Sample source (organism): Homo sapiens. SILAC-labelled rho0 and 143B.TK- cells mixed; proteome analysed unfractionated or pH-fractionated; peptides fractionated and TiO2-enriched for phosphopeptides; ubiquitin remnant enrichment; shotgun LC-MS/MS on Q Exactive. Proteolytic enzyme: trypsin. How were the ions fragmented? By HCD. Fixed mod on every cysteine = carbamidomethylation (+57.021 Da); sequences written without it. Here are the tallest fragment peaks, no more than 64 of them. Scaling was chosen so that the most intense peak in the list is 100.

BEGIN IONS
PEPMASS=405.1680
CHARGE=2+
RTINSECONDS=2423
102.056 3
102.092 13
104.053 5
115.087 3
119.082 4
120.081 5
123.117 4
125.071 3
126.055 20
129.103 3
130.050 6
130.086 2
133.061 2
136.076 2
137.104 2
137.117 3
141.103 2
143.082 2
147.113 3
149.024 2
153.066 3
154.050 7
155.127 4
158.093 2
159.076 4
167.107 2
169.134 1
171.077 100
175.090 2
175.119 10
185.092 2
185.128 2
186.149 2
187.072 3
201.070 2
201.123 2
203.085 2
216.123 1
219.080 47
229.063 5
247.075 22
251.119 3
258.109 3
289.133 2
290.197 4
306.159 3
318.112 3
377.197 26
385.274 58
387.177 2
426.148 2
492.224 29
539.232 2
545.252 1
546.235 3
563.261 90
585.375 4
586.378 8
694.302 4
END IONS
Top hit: N[Deamidated]MADAMR
Certainty: almost certain
Could also be: none
Molecular formula: C30H52N10O12S2 | Precursor mass error: +0.8 ppm | Intensity explained: 47% | Backbone bonds with an ion: 6 of 6 | Protein's organism: Homo sapiens | Observed mass: 808.321 Da | Residues the ladder does not order: none
Interpreted peaks: 563.261 is y5 | 219.080 is a2 | 492.224 is y4 | 377.197 is y3 | 247.075 is b2 | 175.119 is y1 | 104.053 is imm M | 229.063 is b2-H2O | 159.076 is internal AD-CO | 694.302 is y6 | 258.109 is internal ADA | 187.072 is internal AD | 318.112 is b3 | 306.159 is y2 | 546.235 is y5-NH3 | 175.090 is internal MA-CO | 158.093 is y1-NH3 | 289.133 is y2-NH3 | 203.085 is internal MA | 545.252 is y5-H2O